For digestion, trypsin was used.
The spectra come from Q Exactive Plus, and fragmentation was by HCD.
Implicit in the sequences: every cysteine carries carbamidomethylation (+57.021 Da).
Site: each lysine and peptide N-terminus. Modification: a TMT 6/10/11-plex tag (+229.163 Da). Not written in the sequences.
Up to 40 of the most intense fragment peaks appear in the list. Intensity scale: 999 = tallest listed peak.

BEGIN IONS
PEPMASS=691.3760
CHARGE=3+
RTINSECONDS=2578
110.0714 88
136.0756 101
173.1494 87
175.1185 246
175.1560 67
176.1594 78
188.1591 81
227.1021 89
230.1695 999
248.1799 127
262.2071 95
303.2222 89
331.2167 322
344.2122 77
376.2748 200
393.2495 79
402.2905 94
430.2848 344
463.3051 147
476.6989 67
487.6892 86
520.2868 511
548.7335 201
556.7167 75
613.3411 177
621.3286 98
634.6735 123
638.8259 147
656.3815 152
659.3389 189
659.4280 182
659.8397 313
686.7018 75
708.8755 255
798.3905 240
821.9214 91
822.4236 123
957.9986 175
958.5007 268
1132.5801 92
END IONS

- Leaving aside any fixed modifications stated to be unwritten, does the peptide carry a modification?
  Negative.

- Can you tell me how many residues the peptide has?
  Residue count: 14.

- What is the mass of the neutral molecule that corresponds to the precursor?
  2071.106 Da, the result of (m/z minus 1.00728) times 3.

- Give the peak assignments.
  cleaved tag (230.17); a1 (303.22); b1 (331.22); y1 (376.27); a2 (402.29); b2 (430.28); y2 (463.31); b4 (656.38); y4 (659.43); y10++ (708.88); y12++ (821.92); y12++ 13C (822.42); y8 (1132.58)

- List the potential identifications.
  {"TVPEQRPESCPVSK": 0.99}

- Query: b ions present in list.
  b1, b2 and b4.

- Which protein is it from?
  CCAAT/enhancer-binding protein zeta (Cebpz, A0A0R4J046), residues 144 to 157.